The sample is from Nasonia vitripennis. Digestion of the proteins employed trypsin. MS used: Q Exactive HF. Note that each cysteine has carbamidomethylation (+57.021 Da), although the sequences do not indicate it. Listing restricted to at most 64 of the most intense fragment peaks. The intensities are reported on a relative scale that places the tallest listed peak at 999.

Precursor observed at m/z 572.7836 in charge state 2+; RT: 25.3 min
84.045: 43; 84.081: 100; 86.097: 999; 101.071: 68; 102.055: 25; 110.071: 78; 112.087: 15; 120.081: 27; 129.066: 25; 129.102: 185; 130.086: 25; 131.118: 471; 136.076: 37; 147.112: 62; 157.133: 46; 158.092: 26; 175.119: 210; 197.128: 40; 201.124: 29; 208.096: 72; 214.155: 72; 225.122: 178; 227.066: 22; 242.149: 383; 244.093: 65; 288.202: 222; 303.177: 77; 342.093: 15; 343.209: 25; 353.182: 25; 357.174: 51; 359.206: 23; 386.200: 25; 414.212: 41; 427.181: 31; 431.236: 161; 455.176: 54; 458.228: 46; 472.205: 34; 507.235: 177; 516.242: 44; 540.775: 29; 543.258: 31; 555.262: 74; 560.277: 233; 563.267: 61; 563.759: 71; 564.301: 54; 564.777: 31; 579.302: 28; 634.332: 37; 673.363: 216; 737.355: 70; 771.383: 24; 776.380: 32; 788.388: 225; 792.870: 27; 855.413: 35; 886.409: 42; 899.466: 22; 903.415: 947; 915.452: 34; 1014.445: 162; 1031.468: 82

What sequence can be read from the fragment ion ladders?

Taking the precursor at m/z 572.7836 with its charge of 2+, we get a neutral mass of 1143.553 Da.

In the y series, reading runs from the C-terminus and begins at water plus a proton (19.018):
y1 175.119: +156.101 = R
y2 303.177: +128.058 = Q
y3 431.236: +128.059 = Q
y4 560.277: +129.041 = E
y5 673.363: +113.086 = L/I
y6 788.388: +115.025 = D
y7 903.415: +115.027 = D
y8 1031.468: +128.053 = Q
Intact peptide (MH+) less the final y ion: 113.09 = L/I

b series, N-terminal residue first, counted from a proton (1.007):
b2 242.149: +241.142 = a gap consistent with L/I + Q
b3 357.174: +115.025 = D
b4 472.205: +115.031 = D

Peptide: LQDDLEQQR | calculated mass: 1143.552 Da. The steps do not tell L from I, so the letters chosen there are not shown by the ladders.

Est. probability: 0.99
Peak assignments:
* 84.045 = E-H2O immonium
* 86.097 = L/I immonium
* 101.071 = Q immonium
* 102.055 = E immonium
* 112.087 = R-NH3 immonium
* 158.092 = y1-NH3+
* 175.119 = y1+
* 214.155 = a2+
* 225.122 = b2-NH3+
* 242.149 = b2+
* 244.093 = QD internal
* 303.177 = y2+
* 357.174 = b3+
* 414.212 = y3-NH3+
* 431.236 = y3+
* 455.176 = b4-NH3+
* 472.205 = b4+
* 507.235 = y8-H2O++
* 516.242 = y8++
* 560.277 = y4+
* 673.363 = y5+
* 788.388 = y6+
* 903.415 = y7+
* 1014.445 = y8-NH3+
* 1031.468 = y8+